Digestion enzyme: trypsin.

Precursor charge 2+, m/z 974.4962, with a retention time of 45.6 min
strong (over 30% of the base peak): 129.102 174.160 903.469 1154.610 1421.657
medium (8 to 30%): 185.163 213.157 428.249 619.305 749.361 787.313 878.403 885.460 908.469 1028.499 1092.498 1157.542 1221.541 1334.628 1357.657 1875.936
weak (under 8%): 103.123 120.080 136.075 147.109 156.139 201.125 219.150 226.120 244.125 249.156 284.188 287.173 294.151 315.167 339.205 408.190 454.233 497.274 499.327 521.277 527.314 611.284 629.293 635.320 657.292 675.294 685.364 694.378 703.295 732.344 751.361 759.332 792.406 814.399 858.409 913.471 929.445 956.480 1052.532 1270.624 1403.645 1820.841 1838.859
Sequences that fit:
1. LVASGVSLEDVENNLNM(ox)K (prob. 0.90)
PTMs: oxidation on M17
Calculated monoisotopic mass: 1946.9619 Da
Error: +8.2 ppm
Measured neutral mass: 1946.978 Da
Residues the ladder does not order: L1-V2, A3-G5, D10-V11, M17-K18
Fragment matches: y2 = 294.151 | y3 = 408.190 | y4 = 521.277 | y5 = 635.320 | y6 = 749.361 | y7 = 878.403 | y9 = 1092.498 | y10 = 1221.541 | y10++ = 611.284 | y11 = 1334.628 | y12 = 1421.657 | b2 = 213.157 | b5 = 428.249 | b6 = 527.314 | y1-H2O = 129.102 | y6-CH4SO = 685.364 | y6-NH3 = 732.344 | y8-CH4SO = 913.471 | y9-CH4SO = 1028.499 | y10-CH4SO = 1157.542 | y11-CH4SO = 1270.624 | y12-CH4SO = 1357.657 | y12-H2O = 1403.645 | a2 = 185.163 | a6 = 499.327 | VASG internal = 315.167